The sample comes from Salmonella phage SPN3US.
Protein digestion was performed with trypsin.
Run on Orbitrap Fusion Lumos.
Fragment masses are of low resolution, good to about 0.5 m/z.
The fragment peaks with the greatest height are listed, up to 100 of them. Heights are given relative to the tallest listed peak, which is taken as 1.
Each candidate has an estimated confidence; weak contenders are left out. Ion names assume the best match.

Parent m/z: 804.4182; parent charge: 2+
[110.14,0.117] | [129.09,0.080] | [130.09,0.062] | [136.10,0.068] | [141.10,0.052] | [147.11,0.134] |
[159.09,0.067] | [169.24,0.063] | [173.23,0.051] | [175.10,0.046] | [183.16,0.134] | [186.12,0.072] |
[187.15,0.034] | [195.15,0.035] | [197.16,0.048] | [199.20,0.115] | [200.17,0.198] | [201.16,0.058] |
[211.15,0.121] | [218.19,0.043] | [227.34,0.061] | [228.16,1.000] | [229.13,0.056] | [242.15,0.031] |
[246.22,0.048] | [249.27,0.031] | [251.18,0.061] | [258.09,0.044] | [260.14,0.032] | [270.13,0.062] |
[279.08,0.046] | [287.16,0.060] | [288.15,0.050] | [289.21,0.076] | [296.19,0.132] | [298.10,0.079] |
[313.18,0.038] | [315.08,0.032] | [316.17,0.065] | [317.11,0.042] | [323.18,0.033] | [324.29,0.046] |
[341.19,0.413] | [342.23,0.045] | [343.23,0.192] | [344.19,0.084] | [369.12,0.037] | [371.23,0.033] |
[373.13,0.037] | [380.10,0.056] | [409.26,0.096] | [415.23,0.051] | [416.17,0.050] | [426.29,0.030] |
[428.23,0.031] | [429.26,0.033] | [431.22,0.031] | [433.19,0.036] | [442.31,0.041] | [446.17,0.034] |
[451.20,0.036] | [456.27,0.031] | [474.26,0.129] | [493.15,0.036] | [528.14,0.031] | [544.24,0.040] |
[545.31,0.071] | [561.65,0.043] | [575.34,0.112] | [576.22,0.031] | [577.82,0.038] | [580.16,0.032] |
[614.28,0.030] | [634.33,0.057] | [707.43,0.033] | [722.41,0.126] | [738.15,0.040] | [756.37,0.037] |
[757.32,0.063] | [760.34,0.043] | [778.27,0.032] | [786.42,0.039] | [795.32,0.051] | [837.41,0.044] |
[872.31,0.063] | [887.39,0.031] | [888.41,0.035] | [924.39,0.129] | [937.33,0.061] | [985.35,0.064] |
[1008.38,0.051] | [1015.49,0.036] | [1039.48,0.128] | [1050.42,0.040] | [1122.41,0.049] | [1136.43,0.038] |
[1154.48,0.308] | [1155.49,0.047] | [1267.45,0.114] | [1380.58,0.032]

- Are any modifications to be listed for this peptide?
  Yes, as follows: carbamidomethylation on K11.

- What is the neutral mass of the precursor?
  1606.822 Da [(m/z − 1.00728) × 2].

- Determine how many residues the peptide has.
  14 residues.

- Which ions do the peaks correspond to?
  147.11 y1 +K
218.19 y2 +A
289.21 y3 +A
474.26 y4 +K(+57.02)
575.34 y5 +T
722.41 y6 +F
837.41 y7 +D
924.39 y8 +S
1039.48 y9 +D
1154.48 y10 +D
1267.45 y11 +L
634.33 y11²⁺
1380.58 y12 +L
228.16 b2 +IN
341.19 b3 +L
129.09 y1-H2O
456.27 y4-H2O
1136.43 y10-H2O
211.15 b2-NH3
323.18 b3-H2O
1015.49 b9-H2O
313.18 a3
426.29 a4
200.17 a2 or y2-H2O
576.22 y5 M+1
1155.49 y10 M+1

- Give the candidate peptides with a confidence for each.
  - INLLDDSDFTK(+57.02)AAK: highly likely, 90%

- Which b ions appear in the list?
  b2 and b3.

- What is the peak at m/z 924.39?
  Ion y8 is the peak at m/z 924.39: the last 8 residues (SDFTKAAK), charge 1+.

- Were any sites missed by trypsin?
  Zero missed sites.